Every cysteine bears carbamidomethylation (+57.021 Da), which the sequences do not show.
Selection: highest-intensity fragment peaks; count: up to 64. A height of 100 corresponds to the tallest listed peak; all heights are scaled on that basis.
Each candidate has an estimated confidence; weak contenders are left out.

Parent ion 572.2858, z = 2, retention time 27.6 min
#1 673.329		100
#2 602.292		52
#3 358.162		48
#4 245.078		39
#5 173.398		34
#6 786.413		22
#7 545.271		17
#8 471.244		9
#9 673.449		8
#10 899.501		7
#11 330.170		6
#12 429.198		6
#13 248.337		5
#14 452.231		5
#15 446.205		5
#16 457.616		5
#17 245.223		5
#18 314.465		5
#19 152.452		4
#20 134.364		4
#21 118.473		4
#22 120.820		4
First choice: DELIAGPSADR [firm]
Mods: none; Molecular formula: C47H78N14O19; Theoretical neutral mass: 1142.5568 Da; Precursor mass error: +0.2 ppm; Matched intensity: 76%; Cleavages seen: 5 of 10; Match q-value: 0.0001; From protein: Putative cytochrome P450 124 (FEAC_27970, A0A0D8FT83); Position in protein: 287-297; Taxon: Ferrimicrobium acidiphilum; Measured neutral mass: 1142.557 Da; Stretches of unproven order: D1-E2, P7-R11
Labelled peaks:
ion	m/z
b2	245.078
a3	330.170
b3	358.162
b4	471.244
y5	545.271
y6	602.292
y7	673.329
y8	786.413
y9	899.501

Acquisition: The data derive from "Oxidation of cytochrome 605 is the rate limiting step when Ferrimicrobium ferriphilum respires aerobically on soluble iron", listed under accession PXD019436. Source species: Ferrimicrobium acidiphilum DSM 19497. Sample details: run type: fraction series; strain: DSM 19497; material: cells; fraction: basic reverse phase fraction 02. The protein sample was treated with trypsin for digestion. Precursors were fragmented using HCD; instrument: Orbitrap Fusion.